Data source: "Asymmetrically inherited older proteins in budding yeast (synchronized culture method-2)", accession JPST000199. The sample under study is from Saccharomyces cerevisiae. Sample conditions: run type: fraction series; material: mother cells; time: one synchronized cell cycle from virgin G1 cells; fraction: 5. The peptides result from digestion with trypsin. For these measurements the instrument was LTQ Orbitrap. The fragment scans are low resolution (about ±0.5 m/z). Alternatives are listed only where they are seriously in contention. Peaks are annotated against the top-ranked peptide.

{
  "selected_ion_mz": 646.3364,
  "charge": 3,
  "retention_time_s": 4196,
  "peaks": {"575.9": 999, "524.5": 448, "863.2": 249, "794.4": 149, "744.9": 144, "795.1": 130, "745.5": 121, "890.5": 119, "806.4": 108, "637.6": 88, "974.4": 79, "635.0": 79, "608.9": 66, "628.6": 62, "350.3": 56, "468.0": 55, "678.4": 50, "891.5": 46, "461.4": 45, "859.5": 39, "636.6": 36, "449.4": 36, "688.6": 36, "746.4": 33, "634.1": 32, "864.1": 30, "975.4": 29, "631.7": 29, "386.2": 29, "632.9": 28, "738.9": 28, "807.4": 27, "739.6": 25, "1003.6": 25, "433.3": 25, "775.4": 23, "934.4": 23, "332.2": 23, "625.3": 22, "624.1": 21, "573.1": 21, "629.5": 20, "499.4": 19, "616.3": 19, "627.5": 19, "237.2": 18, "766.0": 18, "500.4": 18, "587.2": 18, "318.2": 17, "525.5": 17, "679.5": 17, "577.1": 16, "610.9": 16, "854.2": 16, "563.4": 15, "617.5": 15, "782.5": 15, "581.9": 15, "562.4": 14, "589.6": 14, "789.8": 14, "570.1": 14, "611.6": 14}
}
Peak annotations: 332.2 -> y3, 461.4 -> y4, 806.4 -> y7, 934.4 -> y8, 468.0 -> y8²⁺, 524.5 -> y9²⁺, 688.6 -> y12²⁺, 744.9 -> y13²⁺, 863.2 -> y15²⁺, 575.9 -> y15³⁺, 350.3 -> b3, 449.4 -> b4, 775.4 -> b7, 890.5 -> b8, 1003.6 -> b9, 624.1 -> b11²⁺, 738.9 -> b13²⁺, 794.4 -> y14²⁺ or b14-H2O²⁺, 807.4 -> y7+i, 891.5 -> b8+i
Top hit: IVHVINVDIKDDDENAK [confident]
Mods: none
Formula: C83H137N23O30
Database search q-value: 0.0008